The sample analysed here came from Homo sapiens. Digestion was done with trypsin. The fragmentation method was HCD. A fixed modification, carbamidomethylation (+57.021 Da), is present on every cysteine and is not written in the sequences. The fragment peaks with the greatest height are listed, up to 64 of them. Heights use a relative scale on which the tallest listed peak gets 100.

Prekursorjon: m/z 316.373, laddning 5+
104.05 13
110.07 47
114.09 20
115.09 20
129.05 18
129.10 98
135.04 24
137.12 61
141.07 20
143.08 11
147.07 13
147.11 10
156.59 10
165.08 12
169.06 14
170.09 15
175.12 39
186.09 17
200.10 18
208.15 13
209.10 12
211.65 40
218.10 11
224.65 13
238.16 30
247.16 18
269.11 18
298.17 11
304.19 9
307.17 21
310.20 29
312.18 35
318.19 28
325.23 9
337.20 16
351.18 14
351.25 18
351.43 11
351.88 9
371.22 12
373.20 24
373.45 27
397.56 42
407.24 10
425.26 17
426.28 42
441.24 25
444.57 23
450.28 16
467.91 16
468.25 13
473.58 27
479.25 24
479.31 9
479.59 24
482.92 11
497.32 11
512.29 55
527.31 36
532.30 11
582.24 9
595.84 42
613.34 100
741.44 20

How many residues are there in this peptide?
It has 14 residues.

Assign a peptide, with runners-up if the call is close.
AANMHAQIKTSLHR (almost certain, 99%)

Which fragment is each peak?
175.12 y_1; 312.18 y_2; 156.59 y_2(2+); 425.26 y_3; 512.29 y_4; 613.34 y_5; 307.17 y_5(2+); 741.44 y_6; 371.22 y_6(2+); 527.31 y_9(2+); 351.88 y_9(3+); 595.84 y_10(2+); 397.56 y_10(3+); 441.24 y_11(3+); 143.08 b_2; 298.17 y_5-H2O(2+); 115.09 a_2; 104.05 immonium M; 110.07 immonium H

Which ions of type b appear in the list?
b2.